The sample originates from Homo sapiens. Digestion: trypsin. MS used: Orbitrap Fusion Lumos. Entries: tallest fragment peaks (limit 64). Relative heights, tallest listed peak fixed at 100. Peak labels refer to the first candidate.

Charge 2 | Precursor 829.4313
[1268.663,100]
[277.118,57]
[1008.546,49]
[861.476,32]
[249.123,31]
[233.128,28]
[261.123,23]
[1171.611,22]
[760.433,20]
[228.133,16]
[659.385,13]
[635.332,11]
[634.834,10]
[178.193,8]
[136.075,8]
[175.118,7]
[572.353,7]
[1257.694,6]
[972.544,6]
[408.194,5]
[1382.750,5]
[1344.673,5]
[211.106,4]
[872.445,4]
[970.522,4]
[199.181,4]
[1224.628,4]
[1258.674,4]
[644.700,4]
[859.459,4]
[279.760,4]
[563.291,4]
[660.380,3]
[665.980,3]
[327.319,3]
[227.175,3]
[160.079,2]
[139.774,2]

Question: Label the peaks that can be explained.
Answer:
136.075: Y immonium
175.118: y1
228.133: int(QV)
233.128: int(PY-CO)
249.123: a2
261.123: int(PY)
277.118: b2
408.194: int(PYF)
572.353: y5
634.834: y11 2+
635.332: y11 2+ iso1
659.385: y6
760.433: y7
861.476: y8
1008.546: y9
1171.611: y10
1268.663: y11

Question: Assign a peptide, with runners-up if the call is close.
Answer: FEIPYFTTSGIQVR (99%)

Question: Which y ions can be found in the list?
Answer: y1, y5, y6, y7, y8, y9, y10 and y11.

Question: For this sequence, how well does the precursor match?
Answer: theoretical_mz=829.4329; error=-1.9 ppm.

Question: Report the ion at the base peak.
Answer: The ion at m/z 1268.663 is y11, corresponding to the last 11 residues (PYFTTSGIQVR), charge 1+.